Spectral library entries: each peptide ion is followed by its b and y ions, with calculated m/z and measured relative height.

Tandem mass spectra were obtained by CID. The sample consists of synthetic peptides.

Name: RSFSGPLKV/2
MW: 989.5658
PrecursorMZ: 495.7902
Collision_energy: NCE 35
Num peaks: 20
244.14 1 b_2
246.18 11 y_2
257.17 1 y_5^2+
268.13 3 b_5^2+
316.66 3 b_6^2+
359.27 2 y_3
373.20 1 b_7^2+
374.22 1 y_7^2+
391.21 1 b_3
417.74 1 y_8^2+
437.25 3 b_8^2+
456.32 1 y_4
478.24 12 b_4
513.34 1 y_5
535.26 11 b_5
600.37 1 y_6
632.32 2 b_6
745.40 100 b_7
834.47 1 y_8
873.49 5 b_8

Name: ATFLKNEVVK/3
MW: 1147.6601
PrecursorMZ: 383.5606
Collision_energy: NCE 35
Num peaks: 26
147.11 1 y_1
173.09 14 b_2
173.13 14 y_3^2+
237.65 1 y_4^2+
246.18 2 y_2
281.17 1 b_5^2+
294.67 1 y_5^2+
320.16 1 b_3
338.19 1 b_6^2+
345.25 3 y_3
358.72 4 y_6^2+
402.72 1 b_7^2+
415.26 12 y_7^2+
433.24 1 b_4
452.25 1 b_8^2+
474.29 1 y_4
488.79 100 y_8^2+
501.78 2 b_9^2+
539.32 9 y_9^2+
561.34 1 b_5
588.34 1 y_5
675.38 1 b_6
716.43 1 y_6
804.43 1 b_7
829.51 1 y_7
903.49 1 b_8

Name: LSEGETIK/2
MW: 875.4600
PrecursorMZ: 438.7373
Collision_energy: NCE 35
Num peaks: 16
147.11 3 y_1
201.12 32 b_2
260.20 3 y_2
274.16 1 y_5^2+
330.17 8 b_3
338.68 3 y_6^2+
361.24 5 y_3
382.20 4 y_7^2+
387.19 2 b_4
490.29 2 y_4
516.23 2 b_5
547.31 38 y_5
617.28 1 b_6
676.35 100 y_6
730.36 4 b_7
763.38 38 y_7

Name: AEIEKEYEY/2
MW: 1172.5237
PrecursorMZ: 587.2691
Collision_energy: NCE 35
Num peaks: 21
182.08 25 y_1
201.09 15 b_2
286.16 1 b_5^2+
311.12 12 y_2
314.17 7 b_3
430.69 1 y_6^2+
432.21 1 b_7^2+
443.21 8 b_4
474.19 9 y_3
487.23 35 y_7^2+
496.73 28 b_8^2+
551.75 3 y_8^2+
571.31 5 b_5
603.23 3 y_4
700.35 10 b_6
731.32 13 y_5
860.37 26 y_6
863.41 27 b_7
973.45 44 y_7
992.46 100 b_8
1102.49 1 y_8

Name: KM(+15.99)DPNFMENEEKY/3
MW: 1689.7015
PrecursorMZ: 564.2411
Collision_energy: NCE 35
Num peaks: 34
182.08 8 y_1
196.09 1 b_3^2+
276.14 1 b_2
284.63 1 y_4^2+
301.63 1 b_5^2+
310.18 5 y_2
341.66 2 y_5^2+
375.17 10 b_6^2+
391.16 5 b_3
406.18 3 y_6^2+
439.22 12 y_3
440.69 12 b_7^2+
471.70 5 y_7^2+
488.22 3 b_4
505.21 10 b_8^2+
545.23 9 y_8^2+
568.26 1 y_4
602.25 9 y_9^2+
602.26 9 b_5
626.75 12 b_10^2+
650.78 9 y_10^2+
682.30 14 y_5
691.27 10 b_11^2+
749.33 15 b_6
755.32 100 b_12^2+
781.81 2 y_12^2+
811.35 17 y_6
880.37 4 b_7
942.39 5 y_7
1009.41 2 b_8
1089.46 1 y_8
1123.45 1 b_9
1252.50 1 b_10
1381.54 1 b_11

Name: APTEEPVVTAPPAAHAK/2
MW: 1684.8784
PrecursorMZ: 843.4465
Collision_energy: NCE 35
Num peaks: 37
270.14 1 b_3
355.21 2 y_3
399.19 3 b_4
426.25 2 y_4
432.24 1 y_9^2+
481.77 1 y_10^2+
497.28 1 y_5
528.23 29 b_5
531.31 1 y_11^2+
579.84 5 y_12^2+
594.34 3 y_6
625.28 2 b_6
644.36 2 y_13^2+
691.39 73 y_7
708.88 2 y_14^2+
724.35 10 b_7
734.88 3 b_15^2+
759.40 5 y_15^2+
762.43 26 y_8
770.39 6 b_16^2+
807.93 6 y_16^2+
823.42 22 b_8
863.47 43 y_9
924.47 8 b_9
962.54 20 y_10
995.50 29 b_10
1061.61 5 y_11
1092.56 1 b_11
1158.66 100 y_12
1189.61 1 b_12
1260.65 1 b_13
1287.71 8 y_13
1331.68 4 b_14
1416.75 2 y_14
1468.74 1 b_15
1517.80 3 y_15
1539.78 1 b_16

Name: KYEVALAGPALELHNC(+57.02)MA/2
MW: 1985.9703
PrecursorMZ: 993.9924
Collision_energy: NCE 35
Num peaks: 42
292.17 2 b_2
381.13 2 y_3
421.21 5 b_3
465.26 1 b_9^2+
495.17 4 y_4
520.28 7 b_4
557.32 1 b_11^2+
578.27 1 y_10^2+
591.31 11 b_5
621.84 1 b_12^2+
632.23 20 y_5
642.30 4 y_12^2+
678.38 2 b_13^2+
704.40 31 b_6
734.36 1 y_14^2+
745.31 26 y_6
775.43 70 b_7
783.89 2 y_15^2+
803.93 21 b_15^2+
832.46 39 b_8
848.41 7 y_16^2+
874.35 19 y_7
883.95 27 b_16^2+
929.51 6 b_9
929.94 6 y_17^2+
949.47 83 b_17^2+
987.44 1 y_8
1000.55 2 b_10
1058.48 3 y_9
1113.63 20 b_11
1155.53 50 y_10
1212.55 100 y_11
1242.67 18 b_12
1283.59 56 y_12
1355.76 17 b_13
1396.67 26 y_13
1467.71 17 y_14
1492.82 15 b_14
1566.78 8 y_15
1606.86 3 b_15
1695.82 3 y_16
1858.88 2 y_17